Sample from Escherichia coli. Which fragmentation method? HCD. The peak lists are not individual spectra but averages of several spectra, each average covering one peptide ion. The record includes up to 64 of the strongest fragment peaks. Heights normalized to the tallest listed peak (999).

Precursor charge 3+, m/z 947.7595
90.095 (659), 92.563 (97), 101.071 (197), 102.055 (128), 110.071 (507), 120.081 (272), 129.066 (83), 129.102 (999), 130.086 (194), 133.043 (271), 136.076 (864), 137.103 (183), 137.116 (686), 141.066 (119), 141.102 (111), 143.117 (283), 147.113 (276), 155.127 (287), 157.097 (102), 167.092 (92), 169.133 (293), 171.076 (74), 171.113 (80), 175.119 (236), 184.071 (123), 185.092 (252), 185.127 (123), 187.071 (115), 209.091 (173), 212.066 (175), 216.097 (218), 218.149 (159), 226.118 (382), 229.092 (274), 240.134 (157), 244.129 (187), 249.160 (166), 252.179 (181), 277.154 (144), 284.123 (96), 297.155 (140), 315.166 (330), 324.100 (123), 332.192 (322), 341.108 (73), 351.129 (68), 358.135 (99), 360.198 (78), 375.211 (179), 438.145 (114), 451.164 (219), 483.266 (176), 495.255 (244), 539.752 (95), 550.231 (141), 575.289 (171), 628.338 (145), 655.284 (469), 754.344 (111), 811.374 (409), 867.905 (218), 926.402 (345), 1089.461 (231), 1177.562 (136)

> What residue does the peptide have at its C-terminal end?
K (lysine).

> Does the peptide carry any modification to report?
Yes, this peptide has carbamidomethylation on C15 and carbamidomethylation on C21.

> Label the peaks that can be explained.
101.071 Imm-Q; 129.102 y1-H2O; 130.086 y1-NH3; 133.043 Imm-C(cam); 136.076 Imm-Y; 147.113 y1; 218.149 y2; 226.118 b2-H2O; 244.129 b2; 297.155 b3-H2O; 315.166 b3; 332.192 y3; 438.145 internal-C(cam)YN; 451.164 internal-PSYC; 495.255 y4; 539.752 b10++; 550.231 internal-PSYCV; 628.338 b6; 655.284 y5; 811.374 y7; 867.905 b16-H2O++; 926.402 y8; 1089.461 y9; 1177.562 b11

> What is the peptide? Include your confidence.
DKAGQKPSYCVVTNC(cam)TYDGVC(cam)YNAK
ID confidence: secure

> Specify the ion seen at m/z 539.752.
That's b10++ at m/z 539.752, in other words the first 10 residues (DKAGQKPSYC), charge 2+.

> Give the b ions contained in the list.
b2, b3, b6, b10 and b11.

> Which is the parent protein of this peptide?
Biodegradative arginine decarboxylase (adiA, P28629), residues 307 to 331.

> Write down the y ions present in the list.
y1, y2, y3, y4, y5, y7, y8 and y9.